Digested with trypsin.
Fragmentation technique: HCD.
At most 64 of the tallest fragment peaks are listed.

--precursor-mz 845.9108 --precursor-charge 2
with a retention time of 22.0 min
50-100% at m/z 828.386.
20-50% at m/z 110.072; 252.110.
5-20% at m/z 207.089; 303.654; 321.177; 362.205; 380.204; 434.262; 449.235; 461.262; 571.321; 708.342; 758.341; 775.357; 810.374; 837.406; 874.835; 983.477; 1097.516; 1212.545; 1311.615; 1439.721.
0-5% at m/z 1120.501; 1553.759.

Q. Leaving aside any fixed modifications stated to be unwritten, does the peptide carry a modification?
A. No, there is none to report.

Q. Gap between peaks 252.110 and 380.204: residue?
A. With a residue mass of 128.095, lysine (K) matches the gap of 128.094.

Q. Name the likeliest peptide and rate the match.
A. HNKVDNPEADHLSSK, 0.99

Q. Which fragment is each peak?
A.
110.07: immonium H
252.11: b2
321.18: y3
380.20: b3
434.26: y4
461.26: b4-H2O
571.32: y5
708.34: b6
837.41: parent-NH3++
983.48: y9
1097.52: y10
1120.50: b10
1212.55: y11
1311.62: y12
1439.72: y13
1553.76: y14

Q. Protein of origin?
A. MAX gene-associated protein (MGA, Q8IWI9, Homo sapiens), residues 430 to 444.

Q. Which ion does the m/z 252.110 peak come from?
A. For m/z 252.110, the assignment is b2: the first 2 residues (HN), charge 1+.

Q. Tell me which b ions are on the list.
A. b2, b3, b6 and b10.